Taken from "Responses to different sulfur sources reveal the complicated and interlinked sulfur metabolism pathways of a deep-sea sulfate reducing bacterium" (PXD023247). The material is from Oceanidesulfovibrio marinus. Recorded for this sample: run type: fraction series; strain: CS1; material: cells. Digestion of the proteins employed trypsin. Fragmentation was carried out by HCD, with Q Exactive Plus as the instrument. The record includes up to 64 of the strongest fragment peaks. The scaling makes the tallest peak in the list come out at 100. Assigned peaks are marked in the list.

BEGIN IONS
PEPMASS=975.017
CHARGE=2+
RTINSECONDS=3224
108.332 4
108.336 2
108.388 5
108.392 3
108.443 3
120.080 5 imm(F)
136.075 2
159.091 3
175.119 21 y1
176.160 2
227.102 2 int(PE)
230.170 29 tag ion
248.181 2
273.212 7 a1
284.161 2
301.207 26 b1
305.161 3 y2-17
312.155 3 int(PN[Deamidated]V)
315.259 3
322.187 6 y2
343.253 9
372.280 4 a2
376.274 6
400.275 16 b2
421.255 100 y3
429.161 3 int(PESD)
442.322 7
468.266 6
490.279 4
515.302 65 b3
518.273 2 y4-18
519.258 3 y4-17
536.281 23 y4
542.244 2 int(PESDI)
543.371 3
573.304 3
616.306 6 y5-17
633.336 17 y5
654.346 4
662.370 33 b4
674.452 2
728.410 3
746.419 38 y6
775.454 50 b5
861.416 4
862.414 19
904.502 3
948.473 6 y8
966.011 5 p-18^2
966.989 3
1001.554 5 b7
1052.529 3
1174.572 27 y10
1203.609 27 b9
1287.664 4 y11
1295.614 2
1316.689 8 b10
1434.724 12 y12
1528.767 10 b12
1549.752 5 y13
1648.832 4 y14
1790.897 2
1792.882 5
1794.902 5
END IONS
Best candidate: [TMT6plex]-AVDFLPESDIPN[Deamidated]VFR, probability 99%
Modified residues: a TMT 6/10/11-plex tag on the N-terminus and deamidation on N12
Matched intensity: 82%
Precursor neutral mass: 1948.019 Da
Order not shown by the fragments: P6-E7, S8-D9